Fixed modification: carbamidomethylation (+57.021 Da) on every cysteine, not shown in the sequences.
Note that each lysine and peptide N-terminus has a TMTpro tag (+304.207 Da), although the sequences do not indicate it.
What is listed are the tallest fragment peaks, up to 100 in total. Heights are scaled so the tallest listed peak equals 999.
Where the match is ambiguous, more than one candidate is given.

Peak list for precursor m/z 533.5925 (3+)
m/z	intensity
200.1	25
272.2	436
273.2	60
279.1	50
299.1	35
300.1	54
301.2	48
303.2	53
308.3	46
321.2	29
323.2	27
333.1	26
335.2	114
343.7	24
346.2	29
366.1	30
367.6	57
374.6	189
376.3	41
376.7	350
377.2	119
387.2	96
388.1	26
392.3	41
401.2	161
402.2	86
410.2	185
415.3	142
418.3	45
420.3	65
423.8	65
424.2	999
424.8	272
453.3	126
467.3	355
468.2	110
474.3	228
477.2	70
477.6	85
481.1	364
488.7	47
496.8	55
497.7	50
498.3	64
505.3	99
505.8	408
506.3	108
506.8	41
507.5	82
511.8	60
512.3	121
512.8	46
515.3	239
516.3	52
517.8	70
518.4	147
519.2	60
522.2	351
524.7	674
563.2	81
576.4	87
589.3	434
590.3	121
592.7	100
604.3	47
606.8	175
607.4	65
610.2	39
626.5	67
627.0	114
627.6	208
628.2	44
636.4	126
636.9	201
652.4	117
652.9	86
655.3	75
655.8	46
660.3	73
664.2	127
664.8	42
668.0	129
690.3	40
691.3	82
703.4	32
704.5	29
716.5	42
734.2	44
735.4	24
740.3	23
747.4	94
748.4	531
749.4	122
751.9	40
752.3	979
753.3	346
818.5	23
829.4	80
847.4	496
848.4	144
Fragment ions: 272.2 is y2 +PR; 387.2 is y3 +D; 474.3 is y4 +S; 589.3 is y5 +D; 752.3 is y6 +Y; 376.7 is y6^2; 512.3 is y9^2 +DGV; 420.3 is b1 +N(deam); 477.2 is b2 +G; 576.4 is b3 +V; 691.3 is b4 +D; 748.4 is b5 +G; 847.4 is b6 +V; 424.2 is b6^2; 505.8 is b7^2 +Y; 563.2 is b8^2 +D; 606.8 is b9^2 +S; 664.2 is b10^2 +D; 415.3 is b6-18^2; 392.3 is a1; 388.1 is y3 iso1; 749.4 is b5 iso1; 753.3 is y6 iso1; 848.4 is b6 iso1
Putative peptide: N(deam)GVDGVYDSDPR (0.99)
Theoretical neutral mass: 1597.7545 Da; Precursor error: +0.7 ppm; Cleavages seen: 10 of 11; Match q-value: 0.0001; From protein: Uridylate kinase (pyrH, A0A291QGT2); Residues the ladder does not order: P11-R12

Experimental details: This sample is of Streptomyces formicae origin. Recorded for this sample: material: whole-cell biomass; medium: SFM agar; time: 5 days growth. The protein sample was treated with trypsin for digestion. Which instrument and fragmentation? Orbitrap Eclipse and CID. Fragment tolerance: 0.5 m/z.